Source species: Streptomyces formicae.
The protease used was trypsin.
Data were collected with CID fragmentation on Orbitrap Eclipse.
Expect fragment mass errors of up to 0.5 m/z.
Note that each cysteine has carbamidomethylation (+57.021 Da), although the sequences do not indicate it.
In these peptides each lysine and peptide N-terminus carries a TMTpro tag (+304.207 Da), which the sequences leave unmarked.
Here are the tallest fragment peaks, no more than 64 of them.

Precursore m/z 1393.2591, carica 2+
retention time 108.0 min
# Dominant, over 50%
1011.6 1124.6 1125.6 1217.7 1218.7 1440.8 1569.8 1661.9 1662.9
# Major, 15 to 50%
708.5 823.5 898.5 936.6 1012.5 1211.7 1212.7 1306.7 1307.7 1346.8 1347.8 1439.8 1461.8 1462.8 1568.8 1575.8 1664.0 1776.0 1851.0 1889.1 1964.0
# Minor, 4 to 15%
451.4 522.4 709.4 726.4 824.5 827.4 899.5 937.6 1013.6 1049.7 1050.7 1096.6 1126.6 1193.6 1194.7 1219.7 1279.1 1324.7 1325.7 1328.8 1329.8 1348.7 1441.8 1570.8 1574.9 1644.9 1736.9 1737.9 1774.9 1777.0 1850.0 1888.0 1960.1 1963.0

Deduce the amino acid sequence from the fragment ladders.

The precursor at m/z 1393.2591 with charge 2+ has a neutral mass of 2784.504 Da.

y ions read from the C-terminal end; the starting point is water plus a proton (19.018):
y1 451.4: +432.4 = K(+304.21)
y2 522.4: +71.0 = A
y3 708.5: +186.1 = W
y4 823.5: +115.0 = D
y5 936.6: +113.1 = L/I
y6 1049.7: +113.1 = L/I
y8 1217.7: +168.0 = a gap that fits A + P (order open)
y9 1346.8: +129.1 = E
y10 1461.8: +115.0 = D
y11 1574.9: +113.1 = L/I
y12 1661.9: +87.0 = S
y13 1774.9: +113.0 = L/I
y14 1888.0: +113.1 = L/I
How far from the last y ion to MH+? 897.5 = a gap (residues unknown)

We read the b series from the N-terminus, starting from a proton (1.007):
b 726.4: +725.4 = a gap (residues unknown)
b 827.4: +101.0 = T
b 898.5: +71.1 = A
b 1011.6: +113.1 = L/I
b 1124.6: +113.0 = L/I
b 1211.7: +87.1 = S
b 1324.7: +113.0 = L/I
b 1439.8: +115.1 = D
b 1568.8: +129.0 = E
b 1736.9: +168.1 = a gap that fits A + P (order open)
b 1850.0: +113.1 = L/I
b 1963.0: +113.0 = L/I

What the steps support is <gap 725.4>TALLSLDE<gap 168.1>LLDWAK; they leave the rest open. L = Leu or Ile.

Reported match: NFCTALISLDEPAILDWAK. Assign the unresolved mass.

The gap of 725.4 is [TMTpro]-NFC[Carbamidomethyl], calculated 725.349.
The gap of 168.1 is PA, calculated 168.090.
Total: 2784.502 Da calculated, 2784.504 Da from the precursor.

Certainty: almost certain
Matched peaks: 451.4 y1, 522.4 y2, 708.5 y3, 823.5 y4, 936.6 y5, 1049.7 y6, 1217.7 y8, 1346.8 y9, 1461.8 y10, 1574.9 y11, 1661.9 y12, 1774.9 y13, 1888.0 y14, 726.4 b3, 827.4 b4, 898.5 b5, 1011.6 b6, 1124.6 b7, 1211.7 b8, 1324.7 b9, 1439.8 b10, 1568.8 b11, 1736.9 b13, 1850.0 b14, 1963.0 b15, 1328.8 y9-H2O, 1644.9 y12-NH3, 1193.6 b8-H2O, 1306.7 b9-H2O, 1307.7 b9-NH3, 1096.6 a7, 824.5 y4 iso1, 899.5 b5 iso1, 937.6 y5 iso1, 1012.5 b6 iso1, 1050.7 y6 iso1, 1125.6 b7 iso1, 1212.7 b8 iso1, 1218.7 y8 iso1